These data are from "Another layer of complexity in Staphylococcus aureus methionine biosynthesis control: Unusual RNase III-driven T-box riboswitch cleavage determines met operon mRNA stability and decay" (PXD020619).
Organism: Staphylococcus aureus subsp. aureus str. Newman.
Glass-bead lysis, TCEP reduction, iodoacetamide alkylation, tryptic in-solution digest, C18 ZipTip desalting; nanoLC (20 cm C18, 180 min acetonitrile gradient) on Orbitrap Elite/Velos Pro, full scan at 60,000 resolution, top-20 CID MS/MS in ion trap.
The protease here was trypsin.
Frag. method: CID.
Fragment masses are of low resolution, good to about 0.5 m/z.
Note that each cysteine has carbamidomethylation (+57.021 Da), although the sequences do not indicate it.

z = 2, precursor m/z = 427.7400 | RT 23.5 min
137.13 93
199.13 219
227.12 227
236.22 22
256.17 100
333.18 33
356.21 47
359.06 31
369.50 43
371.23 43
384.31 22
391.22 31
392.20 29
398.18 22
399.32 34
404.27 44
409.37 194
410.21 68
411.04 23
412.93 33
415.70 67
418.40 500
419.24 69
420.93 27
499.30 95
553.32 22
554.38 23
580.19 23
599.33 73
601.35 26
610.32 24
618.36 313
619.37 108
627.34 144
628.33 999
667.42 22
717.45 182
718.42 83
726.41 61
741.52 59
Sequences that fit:
1. IIEAGDTK(+8), 0.99
PTMs: a heavy SILAC label on K8; Formula: C30[13C]6H63N7[15N]2O14; Monoisotopic mass: 853.4636 Da; Mass error: +2.1 ppm; Cleavages seen: 5 of 7; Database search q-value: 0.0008
Marked peaks: y1-H2O (137.13), a2 (199.13), b2 (227.12), y2 (256.17), b3 (356.21), y3 (371.23), a4 (399.32), b4-H2O (409.37), parent-H2O 2+ (418.40), y5 (499.30), b6 (599.33), y6-H2O (610.32), y6 (628.33), y7 (741.52)